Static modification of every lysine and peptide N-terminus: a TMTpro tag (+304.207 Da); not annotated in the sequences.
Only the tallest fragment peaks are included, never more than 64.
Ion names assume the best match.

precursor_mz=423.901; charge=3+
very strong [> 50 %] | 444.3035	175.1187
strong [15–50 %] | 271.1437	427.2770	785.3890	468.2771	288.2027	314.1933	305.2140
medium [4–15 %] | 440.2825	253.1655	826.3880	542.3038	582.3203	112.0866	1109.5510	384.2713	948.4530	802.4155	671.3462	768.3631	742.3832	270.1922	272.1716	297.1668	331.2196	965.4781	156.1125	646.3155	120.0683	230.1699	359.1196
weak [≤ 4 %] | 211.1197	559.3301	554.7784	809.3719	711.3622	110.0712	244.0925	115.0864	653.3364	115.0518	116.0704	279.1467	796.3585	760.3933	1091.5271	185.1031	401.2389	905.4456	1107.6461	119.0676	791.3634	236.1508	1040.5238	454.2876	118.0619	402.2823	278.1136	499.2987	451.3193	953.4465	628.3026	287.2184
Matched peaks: 175.12 y1, 331.22 y2, 444.30 y3, 559.33 y4, 802.42 y6, 468.28 b1, 582.32 b2, 711.36 b3, 826.39 b4, 314.19 y2-NH3, 427.28 y3-NH3, 542.30 y4-NH3, 671.35 y5-NH3, 785.39 y6-NH3, 440.28 a1, 244.09 int(NE), 270.19 int(IR), 359.12 int(NED), 112.09 imm. R-NH3, 305.21 cleaved tag
Peptide matches:
1. YNEDIRR	almost certain
Mods: only the fixed ones | Calculated mass: 1268.6798 Da | Backbone bonds with an ion: 6 of 6 | From protein: Mitochondrial fission 1 protein (Fis1, Q9CQ92) | Protein positions: 47-53 | Order taken from the database: none

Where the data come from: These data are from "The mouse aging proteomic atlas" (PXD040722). Taxon: Mus musculus. Conditions of this sample: strain: C57BL/6J; genotype: wild type; mixed in run: ages 6, 15, 24 and 30 months. Proteins were cut into peptides with trypsin. Mass spectrometer used: Orbitrap Fusion Lumos.